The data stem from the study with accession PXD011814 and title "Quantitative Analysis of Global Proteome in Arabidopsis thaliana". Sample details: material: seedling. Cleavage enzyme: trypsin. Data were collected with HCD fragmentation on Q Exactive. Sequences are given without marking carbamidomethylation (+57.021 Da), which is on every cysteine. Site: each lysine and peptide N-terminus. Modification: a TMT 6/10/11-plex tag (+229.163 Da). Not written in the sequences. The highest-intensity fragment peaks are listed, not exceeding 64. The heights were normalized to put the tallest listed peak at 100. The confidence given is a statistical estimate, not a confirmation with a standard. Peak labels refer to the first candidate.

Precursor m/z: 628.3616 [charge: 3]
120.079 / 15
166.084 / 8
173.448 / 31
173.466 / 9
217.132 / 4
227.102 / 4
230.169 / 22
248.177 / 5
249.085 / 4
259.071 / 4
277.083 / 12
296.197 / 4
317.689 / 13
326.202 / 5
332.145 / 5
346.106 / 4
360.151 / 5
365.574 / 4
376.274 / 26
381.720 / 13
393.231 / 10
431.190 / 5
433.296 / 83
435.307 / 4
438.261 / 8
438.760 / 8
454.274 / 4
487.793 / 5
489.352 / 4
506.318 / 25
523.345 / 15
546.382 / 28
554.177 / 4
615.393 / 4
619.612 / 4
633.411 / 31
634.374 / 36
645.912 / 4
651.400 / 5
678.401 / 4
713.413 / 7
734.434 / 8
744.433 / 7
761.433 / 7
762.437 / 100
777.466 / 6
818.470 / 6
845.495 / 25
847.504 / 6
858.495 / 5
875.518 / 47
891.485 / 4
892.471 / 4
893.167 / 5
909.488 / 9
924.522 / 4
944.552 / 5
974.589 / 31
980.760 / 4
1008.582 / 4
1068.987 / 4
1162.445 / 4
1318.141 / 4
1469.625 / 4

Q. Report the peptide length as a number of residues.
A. The peptide is 12 residues long.

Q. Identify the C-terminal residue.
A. That is lysine (K).

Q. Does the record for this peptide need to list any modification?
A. Yes, it has oxidation on M7.

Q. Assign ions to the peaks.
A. {"y1": 376.274, "y2": 433.296, "y3": 546.382, "y4": 633.411, "y6": 909.488, "b1": 393.231, "b2": 506.318, "b3": 634.374, "b4": 762.437, "b5": 875.518, "b6": 974.589, "y4-H2O": 615.393, "y6-CH4SO": 845.495, "y6-H2O": 891.485, "y6-NH3": 892.471, "y7-CH4SO": 944.552, "b5-NH3": 858.495, "a4": 734.434, "internal M[Oxidation]E": 277.083, "cleaved tag": 230.169}

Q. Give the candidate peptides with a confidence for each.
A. YLQQLVM[Oxidation]ESLGK (very strong, 99%)

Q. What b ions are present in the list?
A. b1, b2, b3, b4, b5 and b6.